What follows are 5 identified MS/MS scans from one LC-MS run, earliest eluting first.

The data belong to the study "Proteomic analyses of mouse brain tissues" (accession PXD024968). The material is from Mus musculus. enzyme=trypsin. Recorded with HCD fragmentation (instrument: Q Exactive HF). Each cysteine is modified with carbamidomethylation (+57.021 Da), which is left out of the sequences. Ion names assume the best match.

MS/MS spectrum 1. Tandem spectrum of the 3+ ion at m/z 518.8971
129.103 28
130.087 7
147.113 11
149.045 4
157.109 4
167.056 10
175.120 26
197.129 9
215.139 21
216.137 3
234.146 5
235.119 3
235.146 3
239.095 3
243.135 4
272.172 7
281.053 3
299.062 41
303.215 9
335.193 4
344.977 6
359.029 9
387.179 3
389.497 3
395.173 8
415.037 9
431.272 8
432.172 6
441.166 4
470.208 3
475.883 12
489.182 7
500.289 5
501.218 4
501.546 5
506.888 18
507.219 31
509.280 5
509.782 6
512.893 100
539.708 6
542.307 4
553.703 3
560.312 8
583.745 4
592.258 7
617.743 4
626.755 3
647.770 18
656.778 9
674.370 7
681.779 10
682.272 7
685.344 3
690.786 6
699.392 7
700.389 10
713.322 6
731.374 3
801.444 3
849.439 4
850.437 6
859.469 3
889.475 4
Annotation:
175.120  y1
303.215  y2
431.272  y3
216.137  y3++
560.312  y4
674.370  y5
592.258  y9++
395.173  y9+++
656.778  y10++
713.322  y11++
475.883  y11+++
243.135  b2
690.786  b11++
157.109  y1-H2O
542.307  y4-H2O
583.745  y9-NH3++
647.770  y10-H2O++
681.779  b11-H2O++
682.272  b11-NH3++
215.139  a2
512.893  parent-H2O+++
Best candidate: ELENEVENEQKR plus a potassium ion in place of a proton (+37.956 Da), site not determined
Confidence: high, 90%
Other possibilities: -

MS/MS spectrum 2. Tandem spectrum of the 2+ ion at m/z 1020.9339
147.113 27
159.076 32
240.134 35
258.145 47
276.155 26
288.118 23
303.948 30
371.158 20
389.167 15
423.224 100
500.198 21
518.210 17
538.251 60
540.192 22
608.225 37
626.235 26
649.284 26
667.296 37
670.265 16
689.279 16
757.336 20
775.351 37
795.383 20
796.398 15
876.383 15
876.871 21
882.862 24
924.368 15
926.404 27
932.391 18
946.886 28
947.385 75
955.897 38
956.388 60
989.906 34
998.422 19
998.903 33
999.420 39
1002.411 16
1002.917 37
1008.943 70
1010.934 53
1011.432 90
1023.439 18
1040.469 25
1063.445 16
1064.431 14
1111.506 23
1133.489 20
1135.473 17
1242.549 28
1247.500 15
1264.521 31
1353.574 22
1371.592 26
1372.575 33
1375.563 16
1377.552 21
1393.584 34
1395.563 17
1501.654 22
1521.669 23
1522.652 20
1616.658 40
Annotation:
147.113  y1
276.155  y2
423.224  y3
538.251  y4
667.296  y5
795.383  y6
1040.469  y8
1111.506  y9
1242.549  y10
1371.592  y11
159.076  b2
288.118  b3
389.167  b4
670.265  b6
258.145  y2-H2O
649.284  y5-H2O
1023.439  y8-NH3
1353.574  y11-H2O
371.158  b4-H2O
Best candidate: SAETEKEMANMKEDFEK, carrying an aluminium ion in place of three protons (+23.958 Da) at an undetermined site
Confidence: high, 90%
Other possibilities: -

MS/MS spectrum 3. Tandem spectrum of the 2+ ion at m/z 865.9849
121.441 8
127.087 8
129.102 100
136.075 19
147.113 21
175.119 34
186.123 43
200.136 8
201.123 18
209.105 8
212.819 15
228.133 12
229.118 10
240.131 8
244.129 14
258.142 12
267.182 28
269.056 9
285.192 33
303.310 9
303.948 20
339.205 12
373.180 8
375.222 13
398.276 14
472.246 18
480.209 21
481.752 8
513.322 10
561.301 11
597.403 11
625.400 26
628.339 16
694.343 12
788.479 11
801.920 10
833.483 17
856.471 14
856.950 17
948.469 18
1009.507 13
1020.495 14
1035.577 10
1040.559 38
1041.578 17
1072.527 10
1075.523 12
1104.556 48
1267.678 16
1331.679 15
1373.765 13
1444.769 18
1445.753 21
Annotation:
147.113  y1
480.209  y4
694.343  y6
1104.556  y10
1331.679  y13
1444.769  y14
186.123  b2
285.192  b3
398.276  b4
625.400  b7
129.102  y1-H2O
1040.559  y10-CH4SO
267.182  b3-H2O
597.403  a7
856.471  parent-NH3++
228.133  IGG internal
Best candidate: GKVIGGLPDVVTIM[+15.9949]EGK at M+2
Confidence: high, 90%
Other possibilities: -
Calculated monoisotopic mass: 1727.9492 Da
Bond coverage: 7 of 16
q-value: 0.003
Residues the ladder does not order: G1-K2, G5-L7, P8-V11, T12-I13, M14-G16

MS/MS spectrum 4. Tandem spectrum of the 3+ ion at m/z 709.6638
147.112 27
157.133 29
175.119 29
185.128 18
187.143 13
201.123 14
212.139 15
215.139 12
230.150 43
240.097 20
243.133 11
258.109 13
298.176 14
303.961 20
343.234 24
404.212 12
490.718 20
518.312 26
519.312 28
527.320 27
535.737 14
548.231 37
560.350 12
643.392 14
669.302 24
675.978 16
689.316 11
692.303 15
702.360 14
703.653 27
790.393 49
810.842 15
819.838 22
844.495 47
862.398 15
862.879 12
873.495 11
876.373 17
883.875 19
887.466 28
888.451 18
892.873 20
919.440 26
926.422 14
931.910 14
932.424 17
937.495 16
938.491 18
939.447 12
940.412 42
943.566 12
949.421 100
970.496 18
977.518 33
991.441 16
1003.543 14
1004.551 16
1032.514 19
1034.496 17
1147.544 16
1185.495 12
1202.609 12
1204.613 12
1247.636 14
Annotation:
147.112  y1
404.212  y3
790.393  y7
919.440  y8
1032.514  y9
1185.495  y10
892.873  y15++
949.421  y16++
675.978  y17+++
230.150  b2
343.234  b3
548.231  b9++
669.302  b11++
862.398  b15++
926.422  b16++
819.838  y14-NH3++
883.875  y15-H2O++
940.412  y16-H2O++
212.139  b2-H2O
703.653  parent-H2O+++
201.123  SL internal
215.139  LE-CO internal
240.097  EQ-H2O internal
243.133  LE internal
258.109  EQ internal
Best candidate: TKLEQQVDDLEGSLEQEK with a calcium ion in place of two protons (+37.947 Da) (unlocalised)
Confidence: high, 90%
Other possibilities: -

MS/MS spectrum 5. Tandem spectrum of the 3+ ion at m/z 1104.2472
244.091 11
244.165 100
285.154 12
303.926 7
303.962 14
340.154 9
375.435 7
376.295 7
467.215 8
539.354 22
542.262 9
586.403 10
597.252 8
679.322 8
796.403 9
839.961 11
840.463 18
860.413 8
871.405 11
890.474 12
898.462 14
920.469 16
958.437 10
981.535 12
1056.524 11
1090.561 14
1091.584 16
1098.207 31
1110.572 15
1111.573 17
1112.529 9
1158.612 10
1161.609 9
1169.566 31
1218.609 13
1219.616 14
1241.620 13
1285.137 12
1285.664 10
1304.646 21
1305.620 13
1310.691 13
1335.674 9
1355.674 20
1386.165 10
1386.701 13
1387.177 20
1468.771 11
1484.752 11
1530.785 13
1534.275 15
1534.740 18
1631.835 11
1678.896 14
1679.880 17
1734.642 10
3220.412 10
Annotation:
244.165  y2
539.354  y5
1090.561  y10
1355.674  y12
1468.771  y13
1678.896  y15
839.961  y15++
890.474  y16++
285.154  b3
542.262  b5
898.462  b8
1530.785  b13
1631.835  b14
1110.572  b19++
1304.646  b23++
840.463  y15++ iso1
Best candidate: GNLEQVKEYQDLLTPLLHQTTEGYPVVPK at M+1
Confidence: high, 85%
Other possibilities: -
Calculated monoisotopic mass: 3308.7293 Da
Bond coverage: 11 of 28
Residues the ladder does not order: G1-L3, E4-Q5, V6-E8, Y9-L13, P15-L16, H18-Q19, T20-G23, P25-V27, P28-K29